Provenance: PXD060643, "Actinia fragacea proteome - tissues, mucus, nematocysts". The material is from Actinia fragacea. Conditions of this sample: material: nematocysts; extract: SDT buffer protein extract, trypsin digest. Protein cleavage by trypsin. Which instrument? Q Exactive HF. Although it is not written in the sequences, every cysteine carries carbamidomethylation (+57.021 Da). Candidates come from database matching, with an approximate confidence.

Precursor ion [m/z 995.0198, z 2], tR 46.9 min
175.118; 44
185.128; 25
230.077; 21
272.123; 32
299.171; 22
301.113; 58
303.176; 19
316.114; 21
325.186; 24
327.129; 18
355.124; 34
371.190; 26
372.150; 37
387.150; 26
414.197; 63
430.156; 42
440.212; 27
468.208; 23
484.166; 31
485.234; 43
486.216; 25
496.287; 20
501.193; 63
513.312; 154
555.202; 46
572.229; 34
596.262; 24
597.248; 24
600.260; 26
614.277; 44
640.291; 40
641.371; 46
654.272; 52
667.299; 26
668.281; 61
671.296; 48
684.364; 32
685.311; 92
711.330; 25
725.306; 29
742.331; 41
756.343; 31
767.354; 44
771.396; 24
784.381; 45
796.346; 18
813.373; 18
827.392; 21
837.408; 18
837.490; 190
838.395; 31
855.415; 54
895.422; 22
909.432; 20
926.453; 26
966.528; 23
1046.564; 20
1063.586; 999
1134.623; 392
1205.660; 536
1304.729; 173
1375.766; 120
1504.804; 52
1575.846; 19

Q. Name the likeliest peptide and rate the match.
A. LANDAEAVAAPEPVQPLQR
P(correct): 99%
Runners-up: none in contention

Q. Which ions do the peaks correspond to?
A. 175.118: y1, 185.128: b2, 230.077: internal ND, 272.123: internal AEA, 299.171: b3, 301.113: internal AND, 303.176: y2, 316.114: internal DAE, 325.186: internal PVQ, 371.190: internal AEAV, 372.150: internal ANDA, 387.150: internal DAEA, 414.197: b4, 430.156: internal NDAE, 468.208: b5-NH3, 485.234: b5, 496.287: y4-NH3, 513.312: y4, 596.262: b6-H2O, 597.248: b6-NH3, 614.277: b6, 641.371: y5, 667.299: b7-H2O, 668.281: b7-NH3, 685.311: b7, 767.354: b8-NH3, 784.381: b8, 837.408: b9-H2O, 837.490: y7, 838.395: b9-NH3, 855.415: b9, 909.432: b10-NH3, 926.453: b10, 966.528: y8, 1046.564: y9-NH3, 1063.586: y9, 1134.623: y10, 1205.660: y11, 1304.729: y12, 1375.766: y13, 1504.804: y14, 1575.846: y15